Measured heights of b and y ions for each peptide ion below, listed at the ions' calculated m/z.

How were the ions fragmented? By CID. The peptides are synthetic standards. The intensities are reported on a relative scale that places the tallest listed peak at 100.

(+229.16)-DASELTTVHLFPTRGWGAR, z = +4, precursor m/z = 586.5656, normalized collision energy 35
175.119; 1.0 y(1)
245.132; 1.0 y(4) 2+
345.197; 2.0 b(1)
349.854; 1.0 y(9) 3+
402.217; 2.0 y(7) 2+
416.234; 5.0 b(2)
433.235; 37.0 y(11) 3+
450.744; 11.0 y(8) 2+
466.258; 7.0 y(12) 3+
489.257; 7.0 y(4)
499.941; 6.0 y(13) 3+
503.266; 4.0 b(3)
524.278; 39.0 y(9) 2+
533.623; 12.0 y(14) 3+
546.278; 6.0 y(5)
571.318; 15.0 y(15) 3+
580.820; 18.0 y(10) 2+
592.311; 7.0 b(9) 2+
599.995; 2.0 b(14) 3+
614.332; 2.0 y(16) 3+
619.002; 2.0 b(15) 3+
632.309; 30.0 b(4)
643.343; 3.0 y(17) 3+
648.854; 6.0 b(10) 2+
649.349; 100.0 y(11) 2+
667.022; 2.0 y(18) 3+
681.028; 1.0 b(16) 3+
698.883; 24.0 y(12) 2+
700.035; 12.0 b(17) 3+
722.388; 4.0 b(11) 2+
723.715; 7.0 b(18) 3+
745.393; 13.0 b(5)
749.407; 27.0 y(13) 2+
770.914; 2.0 b(12) 2+
799.931; 22.0 y(14) 2+
803.427; 3.0 y(7)
846.441; 4.0 b(6)
856.473; 4.0 y(15) 2+
947.488; 4.0 b(7)
1046.557; 4.0 b(8)
1047.548; 3.0 y(9)

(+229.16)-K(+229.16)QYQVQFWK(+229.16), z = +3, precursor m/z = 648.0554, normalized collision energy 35
294.218; 4.0 b(1) 2+
358.247; 10.0 b(2) 2+
376.276; 41.0 y(1)
439.779; 21.0 b(3) 2+
503.808; 96.0 b(4) 2+
553.342; 59.0 b(5) 2+
562.355; 79.0 y(2)
587.428; 8.0 b(1)
614.340; 9.0 y(7) 2+
617.371; 100.0 b(6) 2+
678.369; 1.0 y(8) 2+
690.906; 71.0 b(7) 2+
709.423; 64.0 y(3)
715.487; 4.0 b(2)
783.945; 11.0 b(8) 2+
837.482; 44.0 y(4)
878.550; 7.0 b(3)
936.550; 25.0 y(5)
1006.609; 9.0 b(4)
1064.609; 6.0 y(6)
1105.677; 7.0 b(5)
1227.672; 3.0 y(7)
1233.736; 2.0 b(6)
1355.731; 1.0 y(8)
1380.804; 2.0 b(7)

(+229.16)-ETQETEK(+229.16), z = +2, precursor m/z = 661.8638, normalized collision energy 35
359.213; 32.5 b(1)
368.208; 3.8 y(4) 2+
376.276; 33.7 y(1)
432.237; 7.5 y(5) 2+
460.260; 23.8 b(2)
482.761; 2.5 y(6) 2+
505.318; 31.2 y(2)
588.319; 28.8 b(3)
606.366; 100.0 y(3)
717.362; 56.2 b(4)
735.409; 38.7 y(4)
818.409; 16.2 b(5)
863.467; 25.0 y(5)
947.452; 48.8 b(6)
964.515; 62.5 y(6)

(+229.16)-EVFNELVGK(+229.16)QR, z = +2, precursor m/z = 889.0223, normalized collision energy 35
303.178; 4.2 y(2)
359.213; 67.6 b(1)
458.281; 56.3 b(2)
465.308; 4.2 y(6) 2+
529.830; 5.6 y(7) 2+
586.851; 5.6 y(8) 2+
605.350; 33.8 b(3)
660.435; 26.8 y(3)
709.919; 87.3 y(10) 2+
717.457; 100.0 y(4)
719.393; 43.7 b(4)
737.937; 22.5 b(9) 2+
801.966; 45.1 b(10) 2+
816.525; 59.1 y(5)
848.435; 98.6 b(5)
929.609; 88.7 y(6)
961.519; 69.0 b(6)
1058.652; 33.8 y(7)
1060.588; 67.6 b(7)
1117.609; 9.9 b(8)
1172.695; 54.9 y(8)
1319.763; 88.7 y(9)
1418.832; 54.9 y(10)
1474.867; 11.3 b(9)
1602.926; 35.2 b(10)

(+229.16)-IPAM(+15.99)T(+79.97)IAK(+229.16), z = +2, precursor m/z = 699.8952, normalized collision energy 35
343.254; 100.0 b(1)
371.209; 2.0 y(4) 2+
376.276; 33.0 y(1)
440.307; 1.0 b(2)
447.313; 42.0 y(2)
480.245; 14.0 y(6) 2+
511.344; 8.0 b(3)
528.772; 27.0 y(7) 2+
560.397; 58.0 y(3)
658.380; 13.0 b(4)
741.411; 45.0 y(4)
839.394; 1.0 b(5)
888.446; 3.0 y(5)
952.478; 1.0 b(6)
959.483; 26.0 y(6)
1023.515; 15.0 b(7)
1056.536; 92.0 y(7)

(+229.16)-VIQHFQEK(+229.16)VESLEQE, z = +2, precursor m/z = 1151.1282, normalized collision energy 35
329.239; 3.0 b(1)
442.323; 9.0 b(2)
570.381; 19.0 b(3)
605.278; 1.0 y(5)
707.440; 14.0 b(4)
734.320; 2.0 y(6)
734.937; 19.0 b(8) 2+
784.472; 27.0 b(9) 2+
797.912; 1.0 y(11) 2+
833.389; 3.0 y(7)
848.993; 80.0 b(10) 2+
854.509; 13.0 b(5)
866.441; 2.0 y(12) 2+
892.509; 30.0 b(11) 2+
930.470; 1.0 y(13) 2+
949.051; 41.0 b(12) 2+
982.567; 10.0 b(6)
987.013; 7.0 y(14) 2+
1013.572; 100.0 b(13) 2+
1077.602; 48.0 b(14) 2+
1111.610; 21.0 b(7)
1190.647; 16.0 y(8)
1319.689; 10.0 y(9)
1447.748; 8.0 y(10)
1468.868; 6.0 b(8)
1567.936; 7.0 b(9)
1594.816; 14.0 y(11)
1696.979; 3.0 b(10)
1731.875; 11.0 y(12)
1859.934; 2.0 y(13)
1973.018; 4.0 y(14)

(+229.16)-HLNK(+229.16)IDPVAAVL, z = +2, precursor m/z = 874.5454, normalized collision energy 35
367.229; 2.0 b(1)
480.313; 1.0 b(2)
569.366; 7.0 y(6)
590.366; 100.0 b(6) 2+
594.356; 1.0 b(3)
638.893; 2.0 b(7) 2+
688.427; 19.0 b(8) 2+
723.945; 29.0 b(9) 2+
759.464; 74.0 b(10) 2+
808.998; 83.0 b(11) 2+
951.614; 2.0 b(4)
1064.698; 4.0 b(5)
1179.725; 26.0 b(6)
1268.778; 1.0 y(10)
1381.862; 1.0 y(11)

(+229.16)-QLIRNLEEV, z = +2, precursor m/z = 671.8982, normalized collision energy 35
247.129; 2.0 y(2)
358.229; 15.0 b(1)
370.753; 9.0 b(4) 2+
427.774; 16.0 b(5) 2+
436.745; 2.0 y(7) 2+
471.313; 17.0 b(2)
484.316; 15.0 b(6) 2+
493.287; 2.0 y(8) 2+
548.837; 72.0 b(7) 2+
584.397; 27.0 b(3)
603.298; 2.0 y(5)
613.359; 100.0 b(8) 2+
740.498; 11.0 b(4)
759.400; 11.0 y(6)
854.541; 2.0 b(5)
872.484; 12.0 y(7)
967.625; 5.0 b(6)
985.568; 21.0 y(8)
1096.668; 10.0 b(7)

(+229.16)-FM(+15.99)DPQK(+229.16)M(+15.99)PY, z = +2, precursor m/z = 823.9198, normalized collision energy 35
377.239; 5.2 b(1)
524.274; 3.4 b(2)
611.339; 19.0 b(6) 2+
639.301; 100.0 b(3)
684.856; 31.0 b(7) 2+
733.383; 1.7 b(8) 2+
783.427; 20.7 y(4)
864.412; 1.7 b(5)
1008.539; 96.5 y(6)
1123.566; 3.4 y(7)
1221.670; 3.4 b(6)
1270.601; 1.7 y(8)

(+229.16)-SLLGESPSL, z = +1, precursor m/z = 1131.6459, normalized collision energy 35
317.202; 2.0 b(1)
430.286; 14.0 b(2)
543.370; 25.0 b(3)
600.392; 16.0 b(4)
702.367; 3.0 y(7)
729.434; 78.0 b(5)
815.451; 2.0 y(8)
816.466; 100.0 b(6)
913.519; 2.0 b(7)
1000.551; 17.0 b(8)

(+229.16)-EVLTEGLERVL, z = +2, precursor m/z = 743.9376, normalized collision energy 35
231.170; 2.0 y(2)
315.203; 1.0 y(5) 2+
343.713; 2.0 y(6) 2+
359.213; 39.0 b(1)
387.271; 23.0 y(3)
458.281; 37.0 b(2)
515.301; 4.0 y(9) 2+
516.314; 5.0 y(4)
564.835; 1.0 y(10) 2+
571.365; 41.0 b(3)
628.856; 100.0 b(9) 2+
629.398; 92.0 y(5)
672.413; 25.0 b(4)
678.390; 75.0 b(10) 2+
686.420; 93.0 y(6)
801.456; 61.0 b(5)
815.462; 14.0 y(7)
858.477; 33.0 b(6)
916.510; 34.0 y(8)
971.561; 28.0 b(7)
1029.594; 39.0 y(9)
1100.604; 34.0 b(8)
1128.662; 34.0 y(10)

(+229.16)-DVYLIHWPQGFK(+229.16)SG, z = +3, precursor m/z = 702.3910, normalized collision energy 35
345.197; 15.0 b(1)
426.742; 1.0 y(6) 2+
444.266; 2.0 b(2)
475.269; 18.0 y(7) 2+
485.782; 93.0 b(6) 2+
520.329; 6.0 y(3)
568.309; 35.0 y(8) 2+
578.821; 60.0 b(7) 2+
607.329; 9.0 b(3)
627.348; 15.0 b(8) 2+
636.838; 8.0 y(9) 2+
667.398; 9.0 y(4)
691.377; 6.0 b(9) 2+
720.413; 15.0 b(4)
724.419; 13.0 y(5)
793.422; 3.0 b(11) 2+
833.497; 55.0 b(5)
852.478; 5.0 y(6)
949.530; 100.0 y(7)
970.556; 24.0 b(6)
1135.610; 10.0 y(8)
1156.635; 7.0 b(7)